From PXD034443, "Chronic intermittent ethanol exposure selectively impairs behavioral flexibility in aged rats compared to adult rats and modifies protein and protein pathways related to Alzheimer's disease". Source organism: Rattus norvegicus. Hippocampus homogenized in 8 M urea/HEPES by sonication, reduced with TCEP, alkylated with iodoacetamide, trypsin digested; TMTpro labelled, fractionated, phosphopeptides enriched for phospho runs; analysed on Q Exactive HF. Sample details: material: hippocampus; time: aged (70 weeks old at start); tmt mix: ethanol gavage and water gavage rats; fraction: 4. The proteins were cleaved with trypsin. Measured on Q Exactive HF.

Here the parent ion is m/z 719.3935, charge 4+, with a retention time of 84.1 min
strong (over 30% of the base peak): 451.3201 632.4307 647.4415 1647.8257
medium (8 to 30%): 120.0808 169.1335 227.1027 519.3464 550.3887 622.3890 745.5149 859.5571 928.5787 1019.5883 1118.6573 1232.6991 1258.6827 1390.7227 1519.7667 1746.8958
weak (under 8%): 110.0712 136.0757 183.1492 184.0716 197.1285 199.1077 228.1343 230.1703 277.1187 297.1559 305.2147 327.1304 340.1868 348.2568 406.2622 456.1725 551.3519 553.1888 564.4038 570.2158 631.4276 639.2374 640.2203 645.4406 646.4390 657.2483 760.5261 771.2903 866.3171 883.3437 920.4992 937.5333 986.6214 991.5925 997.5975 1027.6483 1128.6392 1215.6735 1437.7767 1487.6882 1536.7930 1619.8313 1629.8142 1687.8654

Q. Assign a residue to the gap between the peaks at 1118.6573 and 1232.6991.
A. The match is asparagine (N): gap 114.0418, residue mass 114.0429.

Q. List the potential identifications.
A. [+304.2071]-TLILNC[+57.0215]VNPDNENSPEIPVK[+304.2071]
Reliability: 0.99

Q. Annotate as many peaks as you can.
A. y1 (451.32); y2 (550.39); y3 (647.44); y4 (760.53); y6 (986.62); b1 (406.26); b2 (519.35); b3 (632.43); b4 (745.51); b5 (859.56); b6 (1019.59); b7 (1118.66); b8 (1232.70); b12 (1687.87); b8-NH3 (1215.67); a6 (991.59); p++ (1437.78); int(PV-CO) (169.13); int(PV) (197.13); int(PE-CO) (199.11); int(PE) (227.10); int(LN) (228.13); int(NPD) (327.13); int(PEI) (340.19); int(PDNE) (456.17); int(PDNEN) (570.22); int(PDNENS) (657.25); cleaved tag (305.21)

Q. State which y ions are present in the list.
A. y1, y2, y3, y4 and y6.

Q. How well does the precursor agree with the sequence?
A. -0.2 ppm, based on a calculated m/z of 719.3936.

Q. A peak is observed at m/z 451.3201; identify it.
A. m/z 451.3201: y1, the last residue (K), charge 1+.